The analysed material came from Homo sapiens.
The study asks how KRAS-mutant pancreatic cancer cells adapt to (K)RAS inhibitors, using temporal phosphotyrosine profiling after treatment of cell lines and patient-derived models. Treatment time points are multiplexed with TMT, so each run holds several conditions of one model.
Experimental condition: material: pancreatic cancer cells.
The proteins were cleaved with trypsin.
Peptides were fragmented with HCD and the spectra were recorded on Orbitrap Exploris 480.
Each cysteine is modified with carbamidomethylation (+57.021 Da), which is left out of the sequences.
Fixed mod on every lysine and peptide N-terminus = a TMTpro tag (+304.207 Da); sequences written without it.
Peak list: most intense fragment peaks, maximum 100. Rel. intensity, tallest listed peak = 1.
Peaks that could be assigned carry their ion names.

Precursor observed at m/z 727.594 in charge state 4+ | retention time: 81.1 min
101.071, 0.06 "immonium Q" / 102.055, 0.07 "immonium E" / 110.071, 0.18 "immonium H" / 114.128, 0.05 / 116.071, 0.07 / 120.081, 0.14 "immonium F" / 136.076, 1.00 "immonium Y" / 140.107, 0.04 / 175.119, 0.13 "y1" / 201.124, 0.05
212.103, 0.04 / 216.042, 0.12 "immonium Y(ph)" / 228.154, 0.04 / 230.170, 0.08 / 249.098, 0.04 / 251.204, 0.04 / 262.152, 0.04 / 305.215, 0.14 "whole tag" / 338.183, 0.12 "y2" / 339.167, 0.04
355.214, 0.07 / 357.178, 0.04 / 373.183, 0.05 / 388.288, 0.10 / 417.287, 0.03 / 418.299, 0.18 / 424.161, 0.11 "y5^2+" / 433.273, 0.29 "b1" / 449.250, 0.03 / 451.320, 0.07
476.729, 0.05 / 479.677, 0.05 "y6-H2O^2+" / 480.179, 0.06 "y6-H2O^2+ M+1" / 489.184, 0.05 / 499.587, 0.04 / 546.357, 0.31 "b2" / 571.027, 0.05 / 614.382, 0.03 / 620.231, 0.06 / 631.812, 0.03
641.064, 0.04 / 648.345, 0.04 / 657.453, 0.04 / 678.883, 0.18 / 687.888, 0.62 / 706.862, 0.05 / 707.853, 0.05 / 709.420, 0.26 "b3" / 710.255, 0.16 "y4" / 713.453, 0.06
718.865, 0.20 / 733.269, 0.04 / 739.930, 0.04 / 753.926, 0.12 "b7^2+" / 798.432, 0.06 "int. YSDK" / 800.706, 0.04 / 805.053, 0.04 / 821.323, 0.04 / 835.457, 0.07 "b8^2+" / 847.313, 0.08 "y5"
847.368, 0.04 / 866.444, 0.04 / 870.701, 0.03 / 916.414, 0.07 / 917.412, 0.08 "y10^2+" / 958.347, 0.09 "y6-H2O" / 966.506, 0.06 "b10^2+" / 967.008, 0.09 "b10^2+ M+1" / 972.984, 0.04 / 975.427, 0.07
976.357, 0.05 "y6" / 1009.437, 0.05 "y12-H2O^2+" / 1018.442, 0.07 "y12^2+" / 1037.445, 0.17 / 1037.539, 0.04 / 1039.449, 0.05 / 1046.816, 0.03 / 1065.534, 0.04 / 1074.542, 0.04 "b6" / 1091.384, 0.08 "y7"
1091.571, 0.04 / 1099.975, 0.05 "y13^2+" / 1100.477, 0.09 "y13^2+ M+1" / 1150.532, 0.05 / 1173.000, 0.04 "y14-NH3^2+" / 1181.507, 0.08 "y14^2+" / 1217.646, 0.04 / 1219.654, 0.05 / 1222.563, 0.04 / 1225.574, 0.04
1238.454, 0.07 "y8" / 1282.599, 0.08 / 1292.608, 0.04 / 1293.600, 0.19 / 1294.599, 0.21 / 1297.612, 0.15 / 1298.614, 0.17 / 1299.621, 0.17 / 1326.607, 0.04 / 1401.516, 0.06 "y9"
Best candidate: QIYYSDKYFDEHY(+79.97)EYR
Conf.: probable
Could also be: QIYYSDKYFDEHYEY(+79.97)R, unlikely
The fragments leave the site open.
Modifications: phosphorylation on Y13 | Monoisotopic mass: 2906.3450 Da | Backbone bonds with an ion: 13 of 15 | From protein: Cyclin-dependent kinases regulatory subunit 2 (CKS2, P33552) | Precursor neutral mass: 2906.347 Da | Residues whose order the peaks leave open: S5-D6, Y13-E14